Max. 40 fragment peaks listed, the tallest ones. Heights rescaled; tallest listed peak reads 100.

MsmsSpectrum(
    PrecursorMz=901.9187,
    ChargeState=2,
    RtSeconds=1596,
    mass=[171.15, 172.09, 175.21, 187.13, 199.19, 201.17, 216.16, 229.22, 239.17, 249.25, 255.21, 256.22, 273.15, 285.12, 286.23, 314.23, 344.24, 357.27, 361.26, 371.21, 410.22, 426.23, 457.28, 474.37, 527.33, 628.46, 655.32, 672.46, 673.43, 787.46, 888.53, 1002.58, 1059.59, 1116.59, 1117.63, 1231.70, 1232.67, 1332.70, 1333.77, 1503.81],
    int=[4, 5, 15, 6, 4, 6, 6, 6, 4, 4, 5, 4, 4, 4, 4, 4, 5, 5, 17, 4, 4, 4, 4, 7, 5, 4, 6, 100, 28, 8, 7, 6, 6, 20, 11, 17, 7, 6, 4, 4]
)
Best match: ADIGNTDGGNTDPTLWR (99%)
Modifications: none
Calculated mass: 1801.8231 Da
Backbone bonds with an ion: 14 of 16
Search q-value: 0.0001
Source protein: 18S rRNA aminocarboxypropyltransferase (LOC409232, A0A7M7IGX4)
Protein positions: 131-147
Species: Apis mellifera
Order not fixed by the main ion series: A1-D2, P13-T14
Ion assignments: {"175.21": "y1+", "187.13": "b2+", "344.24": "y2-NH3+", "357.27": "b4+", "361.26": "y2+", "457.28": "y3-NH3+", "474.37": "y3+", "672.46": "y5+", "673.43": "y5+ isotope", "787.46": "y6+", "888.53": "y7+", "1002.58": "y8+", "1059.59": "y9+", "1116.59": "y10+", "1117.63": "y10+ isotope", "1231.70": "y11+", "1232.67": "y11+ isotope", "1332.70": "y12+", "1333.77": "y12+ isotope", "1503.81": "y14+"}

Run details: The biological material was derived from Apis mellifera. Recorded for this sample: material: hemocytes; extract: cell-surface tryptic shaving peptides. The proteins had been digested by trypsin. Instrument: Orbitrap Exploris 240 (fragmentation by HCD). Low-resolution MS/MS; allow 0.5 m/z on fragment masses.